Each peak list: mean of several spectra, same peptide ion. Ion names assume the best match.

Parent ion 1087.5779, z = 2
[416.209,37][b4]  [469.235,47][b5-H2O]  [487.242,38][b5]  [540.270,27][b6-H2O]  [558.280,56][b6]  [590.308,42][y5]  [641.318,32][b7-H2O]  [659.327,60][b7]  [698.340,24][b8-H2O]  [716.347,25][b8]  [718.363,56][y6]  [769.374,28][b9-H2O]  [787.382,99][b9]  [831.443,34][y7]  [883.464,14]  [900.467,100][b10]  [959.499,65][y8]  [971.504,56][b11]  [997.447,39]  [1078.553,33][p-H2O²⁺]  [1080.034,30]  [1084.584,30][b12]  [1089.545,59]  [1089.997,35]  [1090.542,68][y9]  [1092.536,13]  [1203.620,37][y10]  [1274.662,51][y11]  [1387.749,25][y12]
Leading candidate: SQVTAATGAIALMQLQDNLTK
ID confidence: 99%
Also possible: none found
Modifications: none
Chemical formula: C92H160N26O32S
Bonds covered: 13 of 20

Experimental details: Sample origin: Zea mays. The technique used to fragment the peptides was CID.